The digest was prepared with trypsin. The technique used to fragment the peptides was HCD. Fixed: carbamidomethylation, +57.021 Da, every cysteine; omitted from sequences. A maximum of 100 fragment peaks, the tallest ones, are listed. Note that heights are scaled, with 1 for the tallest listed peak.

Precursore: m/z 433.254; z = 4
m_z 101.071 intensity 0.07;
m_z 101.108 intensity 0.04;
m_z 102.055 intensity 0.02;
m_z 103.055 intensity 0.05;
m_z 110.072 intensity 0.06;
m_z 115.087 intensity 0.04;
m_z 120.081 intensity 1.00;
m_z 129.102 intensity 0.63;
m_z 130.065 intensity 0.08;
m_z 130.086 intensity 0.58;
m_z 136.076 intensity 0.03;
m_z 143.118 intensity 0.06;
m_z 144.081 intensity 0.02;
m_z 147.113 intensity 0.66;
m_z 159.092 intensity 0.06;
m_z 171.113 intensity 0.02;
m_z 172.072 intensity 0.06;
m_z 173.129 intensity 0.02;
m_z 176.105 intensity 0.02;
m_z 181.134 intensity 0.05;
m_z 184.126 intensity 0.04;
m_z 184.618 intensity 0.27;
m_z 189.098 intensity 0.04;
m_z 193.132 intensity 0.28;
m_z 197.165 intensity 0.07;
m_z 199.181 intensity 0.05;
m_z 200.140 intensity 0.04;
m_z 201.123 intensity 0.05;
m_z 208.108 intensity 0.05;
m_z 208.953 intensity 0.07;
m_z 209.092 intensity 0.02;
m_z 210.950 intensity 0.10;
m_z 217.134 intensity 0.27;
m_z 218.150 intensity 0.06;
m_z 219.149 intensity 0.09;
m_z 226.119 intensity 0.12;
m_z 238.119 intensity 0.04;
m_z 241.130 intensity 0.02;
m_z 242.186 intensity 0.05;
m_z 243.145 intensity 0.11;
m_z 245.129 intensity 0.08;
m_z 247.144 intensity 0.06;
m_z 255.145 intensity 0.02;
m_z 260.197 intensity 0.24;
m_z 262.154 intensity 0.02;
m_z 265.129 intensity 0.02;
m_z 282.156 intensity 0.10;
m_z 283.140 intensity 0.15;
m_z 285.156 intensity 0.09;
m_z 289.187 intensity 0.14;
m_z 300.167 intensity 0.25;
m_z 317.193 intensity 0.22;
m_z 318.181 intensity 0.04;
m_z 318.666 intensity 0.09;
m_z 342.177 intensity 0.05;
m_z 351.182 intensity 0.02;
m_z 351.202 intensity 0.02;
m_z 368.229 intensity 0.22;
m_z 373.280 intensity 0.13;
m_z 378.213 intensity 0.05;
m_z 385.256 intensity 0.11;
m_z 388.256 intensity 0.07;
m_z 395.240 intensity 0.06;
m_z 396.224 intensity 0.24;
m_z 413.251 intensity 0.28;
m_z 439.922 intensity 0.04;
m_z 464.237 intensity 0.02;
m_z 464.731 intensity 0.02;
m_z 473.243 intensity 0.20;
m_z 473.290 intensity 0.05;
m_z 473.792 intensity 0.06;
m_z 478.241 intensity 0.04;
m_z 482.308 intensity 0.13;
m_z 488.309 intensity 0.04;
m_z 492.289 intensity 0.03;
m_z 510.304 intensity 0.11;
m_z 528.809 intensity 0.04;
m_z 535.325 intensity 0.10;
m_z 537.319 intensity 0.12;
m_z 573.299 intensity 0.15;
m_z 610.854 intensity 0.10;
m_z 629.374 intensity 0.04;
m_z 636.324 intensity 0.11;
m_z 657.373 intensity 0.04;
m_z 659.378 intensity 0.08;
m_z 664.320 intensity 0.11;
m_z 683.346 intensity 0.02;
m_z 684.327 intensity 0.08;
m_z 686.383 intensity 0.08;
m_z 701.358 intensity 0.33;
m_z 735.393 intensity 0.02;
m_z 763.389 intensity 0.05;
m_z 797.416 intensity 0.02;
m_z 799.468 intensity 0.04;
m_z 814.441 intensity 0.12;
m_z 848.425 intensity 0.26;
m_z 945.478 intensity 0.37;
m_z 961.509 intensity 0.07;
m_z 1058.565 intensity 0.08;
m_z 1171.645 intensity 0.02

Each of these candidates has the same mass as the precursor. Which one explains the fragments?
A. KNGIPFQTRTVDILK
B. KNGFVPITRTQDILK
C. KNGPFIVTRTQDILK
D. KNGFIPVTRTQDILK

Best fit: A
The counts of b and y ions that match are 14 for A, 6 for B, 8 for C and 8 for D.

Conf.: 99%
Fragment ions: Imm-F = 120.081; y1 = 147.113; y1-H2O = 129.102; y1-NH3 = 130.086; b4 = 413.251; internal PF-CO = 217.134; b3 = 300.167; y2 = 260.197; b4-NH3 = 396.224; b3-NH3 = 283.140; a5 = 482.308; y3 = 373.280; y9++ = 537.319; b2-NH3 = 226.119; b2 = 243.145; a4 = 385.256; b5 = 510.304; y10++ = 610.854; b3-H2O = 282.156; internal NGI = 285.156; internal PF = 245.129; y11++ = 659.378; Imm-Q = 101.071; internal GI-CO = 143.118; b5-NH3++ = 247.144; b4-H2O = 395.240; internal NG = 172.072; y2-H2O = 242.186; internal TV = 201.123; y8++ = 473.290; y4 = 488.309; a6 = 629.374; y11+++ = 439.922; y9-NH3++ = 528.809; a1 = 101.108; b6 = 657.373; b5-H2O = 492.289; internal GI = 171.113; internal TV-CO = 173.129